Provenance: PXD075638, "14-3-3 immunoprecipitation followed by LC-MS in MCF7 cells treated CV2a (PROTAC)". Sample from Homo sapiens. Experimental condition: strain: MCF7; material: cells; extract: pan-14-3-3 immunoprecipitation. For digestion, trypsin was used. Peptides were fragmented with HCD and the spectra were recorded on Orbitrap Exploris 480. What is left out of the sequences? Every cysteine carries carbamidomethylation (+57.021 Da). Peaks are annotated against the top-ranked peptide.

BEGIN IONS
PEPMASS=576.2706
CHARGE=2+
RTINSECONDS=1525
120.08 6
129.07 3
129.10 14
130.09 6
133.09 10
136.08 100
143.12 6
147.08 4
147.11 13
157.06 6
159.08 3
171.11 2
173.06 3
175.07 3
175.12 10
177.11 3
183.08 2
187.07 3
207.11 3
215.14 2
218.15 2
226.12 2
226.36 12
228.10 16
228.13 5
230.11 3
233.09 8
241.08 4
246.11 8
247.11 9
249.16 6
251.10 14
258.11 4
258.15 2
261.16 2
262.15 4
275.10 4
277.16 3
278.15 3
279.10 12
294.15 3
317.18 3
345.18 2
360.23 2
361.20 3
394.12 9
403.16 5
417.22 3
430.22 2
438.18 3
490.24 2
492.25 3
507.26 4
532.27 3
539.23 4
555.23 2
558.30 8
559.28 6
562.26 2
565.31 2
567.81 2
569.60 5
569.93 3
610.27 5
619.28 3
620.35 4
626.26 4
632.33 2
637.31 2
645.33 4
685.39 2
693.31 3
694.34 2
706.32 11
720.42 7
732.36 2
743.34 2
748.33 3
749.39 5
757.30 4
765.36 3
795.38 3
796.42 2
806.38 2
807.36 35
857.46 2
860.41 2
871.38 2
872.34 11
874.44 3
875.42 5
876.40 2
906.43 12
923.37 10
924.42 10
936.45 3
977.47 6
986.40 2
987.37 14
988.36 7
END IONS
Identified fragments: 175.12 (y1), 361.20 (y2), 490.24 (y3), 619.28 (y4), 706.32 (y5), 807.36 (y6), 906.43 (y7), 977.47 (y8), 175.07 (b2), 246.11 (b3), 345.18 (b4), 157.06 (b2-H2O), 228.10 (b3-H2O), 147.08 (a2), 317.18 (a4)
Sequences that fit: {"SSAVTSEEWR": "firm, 99%"}
Formula: C48H74N14O19 | Calculated monoisotopic mass: 1150.5255 Da | Mass error: +1.0 ppm | Intensity explained: 20% | Bonds covered: 8 of 9 | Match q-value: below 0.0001 | Species: Homo sapiens | Neutral mass: 1150.527 Da
Looks chimeric with: YDDM[Oxidation]ATCMK, charge 2, m/z 575.71; its peaks: 147.11 (y1), 278.15 (y2), 279.10 (b2), 394.12 (b3), 438.18 (y3), 539.23 (y4), 610.27 (y5), 757.30 (y6)